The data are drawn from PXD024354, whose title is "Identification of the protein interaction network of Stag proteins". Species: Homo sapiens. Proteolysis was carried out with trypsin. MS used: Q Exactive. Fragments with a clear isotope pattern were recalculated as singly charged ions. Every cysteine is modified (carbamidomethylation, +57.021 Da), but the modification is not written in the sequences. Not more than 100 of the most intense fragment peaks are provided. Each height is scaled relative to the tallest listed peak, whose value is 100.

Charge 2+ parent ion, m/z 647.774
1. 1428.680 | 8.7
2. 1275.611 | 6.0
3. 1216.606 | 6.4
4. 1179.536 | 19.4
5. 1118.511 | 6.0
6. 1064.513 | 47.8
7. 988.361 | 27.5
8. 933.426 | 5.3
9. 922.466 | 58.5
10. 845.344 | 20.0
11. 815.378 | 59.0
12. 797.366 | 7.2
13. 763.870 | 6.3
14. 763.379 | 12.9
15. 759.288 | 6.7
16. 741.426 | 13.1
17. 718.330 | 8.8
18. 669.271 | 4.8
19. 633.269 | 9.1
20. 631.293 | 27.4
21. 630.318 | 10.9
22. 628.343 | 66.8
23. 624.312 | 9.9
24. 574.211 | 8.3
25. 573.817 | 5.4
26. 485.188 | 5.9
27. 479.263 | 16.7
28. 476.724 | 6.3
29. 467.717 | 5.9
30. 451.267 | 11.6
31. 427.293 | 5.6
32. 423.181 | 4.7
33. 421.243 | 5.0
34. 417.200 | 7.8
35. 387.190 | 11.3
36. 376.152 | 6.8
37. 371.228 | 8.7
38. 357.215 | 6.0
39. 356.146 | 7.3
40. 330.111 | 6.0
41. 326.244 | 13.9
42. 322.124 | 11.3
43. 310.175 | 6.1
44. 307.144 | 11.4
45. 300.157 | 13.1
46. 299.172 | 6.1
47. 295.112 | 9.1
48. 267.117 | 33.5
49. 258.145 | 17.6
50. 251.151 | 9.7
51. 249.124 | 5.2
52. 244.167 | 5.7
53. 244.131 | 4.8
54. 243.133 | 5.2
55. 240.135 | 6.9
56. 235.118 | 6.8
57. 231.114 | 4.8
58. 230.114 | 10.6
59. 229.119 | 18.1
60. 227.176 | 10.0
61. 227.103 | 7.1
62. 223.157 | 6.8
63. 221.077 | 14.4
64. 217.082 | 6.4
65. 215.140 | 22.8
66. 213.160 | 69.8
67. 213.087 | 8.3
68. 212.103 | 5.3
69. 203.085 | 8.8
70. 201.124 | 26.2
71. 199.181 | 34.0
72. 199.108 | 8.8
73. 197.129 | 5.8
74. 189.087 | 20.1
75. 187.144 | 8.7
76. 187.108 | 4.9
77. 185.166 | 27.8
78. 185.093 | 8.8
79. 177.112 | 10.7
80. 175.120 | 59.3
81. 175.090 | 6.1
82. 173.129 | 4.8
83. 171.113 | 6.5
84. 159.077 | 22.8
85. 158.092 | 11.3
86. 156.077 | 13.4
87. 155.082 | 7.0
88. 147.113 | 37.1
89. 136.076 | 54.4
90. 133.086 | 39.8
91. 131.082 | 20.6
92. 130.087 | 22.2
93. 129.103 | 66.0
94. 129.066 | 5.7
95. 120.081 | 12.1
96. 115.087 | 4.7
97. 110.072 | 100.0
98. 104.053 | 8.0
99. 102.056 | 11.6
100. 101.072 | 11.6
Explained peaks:
- 129.103: y1-H2O
- 130.087: y1-NH3
- 131.082: a2
- 136.076: immonium Y
- 147.113: y1
- 159.077: b2
- 212.103: b3-H2O
- 230.114: b3
- 307.144: y2
- 423.181: y6++
- 633.269: y4
- 845.344: y6
Sequence: SAAGYPDYYCK
Reliability: highly likely, 90%
Mods: only the fixed ones
Calculated monoisotopic mass: 1293.5336 Da
Cleavages seen: 6 of 10
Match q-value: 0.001
Source protein: Chromodomain-helicase-DNA-binding protein 1 (CHD1, O14646)
Position in protein: 402-412
Taxon: Homo sapiens
Neutral mass: 1293.533 Da